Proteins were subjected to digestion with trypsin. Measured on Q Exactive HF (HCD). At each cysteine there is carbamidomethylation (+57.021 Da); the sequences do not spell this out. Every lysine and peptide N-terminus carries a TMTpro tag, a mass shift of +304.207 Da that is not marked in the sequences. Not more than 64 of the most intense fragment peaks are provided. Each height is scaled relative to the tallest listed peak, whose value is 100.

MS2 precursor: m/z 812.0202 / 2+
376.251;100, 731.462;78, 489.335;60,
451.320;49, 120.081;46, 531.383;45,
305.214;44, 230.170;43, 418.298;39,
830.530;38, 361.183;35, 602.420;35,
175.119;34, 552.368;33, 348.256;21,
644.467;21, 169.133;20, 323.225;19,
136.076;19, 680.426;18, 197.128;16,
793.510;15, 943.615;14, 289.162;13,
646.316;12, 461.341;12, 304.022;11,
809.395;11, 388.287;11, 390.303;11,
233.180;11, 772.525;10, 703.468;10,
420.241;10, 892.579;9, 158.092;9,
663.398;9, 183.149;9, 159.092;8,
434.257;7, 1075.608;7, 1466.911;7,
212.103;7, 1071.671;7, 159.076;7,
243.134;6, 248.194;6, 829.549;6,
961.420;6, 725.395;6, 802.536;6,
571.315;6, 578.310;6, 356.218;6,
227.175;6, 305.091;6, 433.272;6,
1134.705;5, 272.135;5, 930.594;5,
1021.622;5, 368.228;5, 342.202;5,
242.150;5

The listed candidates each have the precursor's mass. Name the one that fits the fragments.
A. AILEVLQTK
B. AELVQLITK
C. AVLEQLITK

(A)
Matched fragment ions of the b and y series: 14 for A, 4 for B and 4 for C.

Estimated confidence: very high, 99%
What each peak is: 227.175 -> internal IL, 242.150 -> internal LQ, 243.134 -> internal LE, 305.214 -> intact tag, 342.202 -> internal LEV, 348.256 -> a1, 356.218 -> internal ILE, 376.251 -> b1, 451.320 -> y1, 461.341 -> a2, 489.335 -> b2, 552.368 -> y2, 602.420 -> b3, 663.398 -> y3-NH3, 680.426 -> y3, 703.468 -> a4, 731.462 -> b4, 793.510 -> y4, 802.536 -> a5, 830.530 -> b5, 892.579 -> y5, 943.615 -> b6, 1021.622 -> y6, 1071.671 -> b7, 1134.705 -> y7